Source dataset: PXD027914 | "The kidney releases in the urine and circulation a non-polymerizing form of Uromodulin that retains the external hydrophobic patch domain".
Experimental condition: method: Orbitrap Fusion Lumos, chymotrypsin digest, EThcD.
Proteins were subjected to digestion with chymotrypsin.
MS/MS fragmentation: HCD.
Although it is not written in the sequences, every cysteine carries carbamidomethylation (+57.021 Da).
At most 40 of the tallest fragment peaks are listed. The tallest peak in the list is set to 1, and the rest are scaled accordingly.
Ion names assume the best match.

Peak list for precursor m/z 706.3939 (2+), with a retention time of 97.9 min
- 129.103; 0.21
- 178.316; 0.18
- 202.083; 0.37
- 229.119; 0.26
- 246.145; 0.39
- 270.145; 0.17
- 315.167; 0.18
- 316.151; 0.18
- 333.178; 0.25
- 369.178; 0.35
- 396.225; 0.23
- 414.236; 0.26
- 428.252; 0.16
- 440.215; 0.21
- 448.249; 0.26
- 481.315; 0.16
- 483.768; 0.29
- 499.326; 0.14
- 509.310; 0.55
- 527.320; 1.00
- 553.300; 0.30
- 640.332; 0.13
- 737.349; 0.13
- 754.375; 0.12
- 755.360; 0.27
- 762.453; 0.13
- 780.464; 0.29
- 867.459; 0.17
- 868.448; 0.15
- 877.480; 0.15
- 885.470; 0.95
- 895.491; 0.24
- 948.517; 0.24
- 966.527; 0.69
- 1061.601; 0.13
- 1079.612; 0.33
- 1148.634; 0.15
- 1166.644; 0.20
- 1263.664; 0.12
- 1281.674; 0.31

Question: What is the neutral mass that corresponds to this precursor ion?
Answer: In daltons, 1410.773, from (m/z − 1.00728) × 2.

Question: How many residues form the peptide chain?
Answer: Peptide length = 14 residues.

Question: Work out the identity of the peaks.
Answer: y2 at 246.145, y3 at 333.178, y9 at 885.470, b3 at 315.167, b4 at 414.236, b5 at 527.320, b8 at 780.464, b9 at 895.491, b9^2 at 448.249, b10 at 966.527, b10^2 at 483.768, b11 at 1079.612, b12 at 1166.644, y2-NH3 at 229.119, y3-NH3 at 316.151, y4-H2O at 428.252, y9-H2O at 867.459, y9-NH3 at 868.448, b4-H2O at 396.225, b5-H2O at 509.310, b8-H2O at 762.453, b9-H2O at 877.480, b10-H2O at 948.517, b11-H2O at 1061.601, b12-H2O at 1148.634, b13-NH3 at 1263.664, a5 at 499.326, internal-SN at 202.083, internal-PGVD at 369.178, internal-PGVDA at 440.215, internal-PGVDAL at 553.300

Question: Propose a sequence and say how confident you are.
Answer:
#1 EGKVLPGVDALSNI (99%)

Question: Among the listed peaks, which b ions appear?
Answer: b3, b4, b5, b8, b9, b10, b11 and b12.

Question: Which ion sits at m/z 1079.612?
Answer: The signal at m/z 1079.612 corresponds to b11, namely the first 11 residues (EGKVLPGVDAL), charge 1+.

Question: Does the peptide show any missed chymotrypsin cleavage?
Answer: 1, C-terminal to L11.